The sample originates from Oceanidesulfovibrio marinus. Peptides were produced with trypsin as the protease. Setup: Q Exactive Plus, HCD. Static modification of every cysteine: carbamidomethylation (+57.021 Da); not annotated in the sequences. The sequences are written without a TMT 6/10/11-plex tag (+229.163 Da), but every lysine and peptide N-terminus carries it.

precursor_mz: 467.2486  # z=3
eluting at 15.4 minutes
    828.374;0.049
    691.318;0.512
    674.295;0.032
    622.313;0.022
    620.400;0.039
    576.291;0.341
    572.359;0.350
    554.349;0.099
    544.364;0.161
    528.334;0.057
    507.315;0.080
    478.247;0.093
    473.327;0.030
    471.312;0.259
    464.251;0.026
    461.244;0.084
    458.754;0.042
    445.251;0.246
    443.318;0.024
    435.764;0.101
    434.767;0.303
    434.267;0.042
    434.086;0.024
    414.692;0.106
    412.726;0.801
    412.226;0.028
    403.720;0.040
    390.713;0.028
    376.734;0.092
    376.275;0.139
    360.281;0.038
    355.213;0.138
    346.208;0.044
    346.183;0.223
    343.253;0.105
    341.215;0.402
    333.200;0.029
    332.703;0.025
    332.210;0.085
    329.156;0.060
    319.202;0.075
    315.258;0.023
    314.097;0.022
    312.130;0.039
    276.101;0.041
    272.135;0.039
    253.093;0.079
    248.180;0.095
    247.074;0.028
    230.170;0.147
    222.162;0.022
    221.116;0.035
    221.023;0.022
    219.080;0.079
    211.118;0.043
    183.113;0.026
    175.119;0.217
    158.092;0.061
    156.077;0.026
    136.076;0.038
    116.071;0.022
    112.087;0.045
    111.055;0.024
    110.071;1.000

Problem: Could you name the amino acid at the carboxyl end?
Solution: Arginine (R).

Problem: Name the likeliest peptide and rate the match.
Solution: {"LQTHDMVGNR": "near certain, 99%"}

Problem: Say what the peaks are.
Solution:
immonium H 110.071
immonium R-NH3 112.087
y1-NH3 158.092
y1 175.119
DM-CO internal 219.080
whole tag 230.170
DM internal 247.074
HD internal 253.093
y2-NH3 272.135
a1 315.258
y3-NH3 329.156
b1 343.253
y3 346.183
b4-H2O 2+ 346.208
b4 2+ 355.213
b5-H2O 2+ 403.720
b5 2+ 412.726
y7 2+ 414.692
a2 443.318
y4 445.251
parent-H2O 3+ 461.244
b2 471.312
b6 2+ 478.247
a3 544.364
b3-H2O 554.349
b3 572.359
y5 576.291
y6-NH3 674.295
y6 691.318
y7 828.374

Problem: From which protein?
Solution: Malto-oligosyltrehalose trehalohydrolase (treZ, A0ABX6NFE9), residues 403 to 412.

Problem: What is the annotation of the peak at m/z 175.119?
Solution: Assignment for m/z 175.119: y1, i.e. the last residue (R), charge 1+.

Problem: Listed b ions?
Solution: b1, b2, b3, b4, b5 and b6.

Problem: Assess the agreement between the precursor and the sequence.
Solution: The theoretical m/z is 467.2486, which gives an error of -0.1 ppm.